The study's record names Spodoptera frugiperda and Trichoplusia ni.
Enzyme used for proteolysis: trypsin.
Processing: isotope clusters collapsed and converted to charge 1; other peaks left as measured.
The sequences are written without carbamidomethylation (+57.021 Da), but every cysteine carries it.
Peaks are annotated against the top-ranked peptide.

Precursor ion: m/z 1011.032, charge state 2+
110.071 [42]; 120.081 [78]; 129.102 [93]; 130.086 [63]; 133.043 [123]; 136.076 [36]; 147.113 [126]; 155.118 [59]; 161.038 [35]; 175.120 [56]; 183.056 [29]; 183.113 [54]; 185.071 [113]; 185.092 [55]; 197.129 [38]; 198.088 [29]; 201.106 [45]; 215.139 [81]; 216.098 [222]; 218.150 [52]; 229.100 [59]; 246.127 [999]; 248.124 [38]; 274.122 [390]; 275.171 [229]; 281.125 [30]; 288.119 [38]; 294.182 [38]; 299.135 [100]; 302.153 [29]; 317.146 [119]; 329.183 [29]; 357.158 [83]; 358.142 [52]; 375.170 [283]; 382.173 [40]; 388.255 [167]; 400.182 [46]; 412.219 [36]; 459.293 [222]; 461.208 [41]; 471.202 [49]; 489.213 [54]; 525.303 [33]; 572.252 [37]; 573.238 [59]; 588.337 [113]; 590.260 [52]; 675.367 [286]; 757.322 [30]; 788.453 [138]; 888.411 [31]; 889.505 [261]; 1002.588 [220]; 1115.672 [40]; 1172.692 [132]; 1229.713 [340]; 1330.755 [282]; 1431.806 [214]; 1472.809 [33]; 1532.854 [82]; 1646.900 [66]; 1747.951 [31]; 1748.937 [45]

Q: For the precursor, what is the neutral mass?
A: 2020.049 Da, the result of (m/z minus 1.00728) times 2.

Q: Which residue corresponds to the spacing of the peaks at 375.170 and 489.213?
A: For a gap of 114.043, the match is asparagine (N), with residue mass 114.043.

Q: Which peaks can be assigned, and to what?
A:
| m/z | ion |
|---|---|
| 129.102 | y1-H2O |
| 130.086 | y1-NH3 |
| 133.043 | a1 |
| 147.113 | y1 |
| 197.129 | int(IT-H2O) |
| 198.088 | int(TN-H2O) |
| 215.139 | int(IT) |
| 216.098 | int(TN) |
| 218.150 | y2 |
| 246.127 | a2 |
| 274.122 | b2 |
| 275.171 | y3 |
| 288.119 | int(SEA) |
| 299.135 | int(TNT-H2O) |
| 317.146 | int(TNT) |
| 329.183 | int(ITN) |
| 357.158 | b3-H2O |
| 375.170 | b3 |
| 388.255 | y4 |
| 459.293 | y5 |
| 471.202 | b4-H2O |
| 489.213 | b4 |
| 572.252 | b5-H2O |
| 573.238 | b5-NH3 |
| 588.337 | y6 |
| 590.260 | b5 |
| 675.367 | y7 |
| 788.453 | y8 |
| 889.505 | y9 |
| 1002.588 | y10 |
| 1115.672 | y11 |
| 1172.692 | y12 |
| 1229.713 | y13 |
| 1330.755 | y14 |
| 1431.806 | y15 |
| 1532.854 | y16 |
| 1646.900 | y17 |
| 1747.951 | y18 |

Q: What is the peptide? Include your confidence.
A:
  CITNTTTGGLLTLSEALGAK (high)

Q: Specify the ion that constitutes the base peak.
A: m/z 246.127 is identified as a2, representing the first 2 residues (CI), charge 1+, minus CO.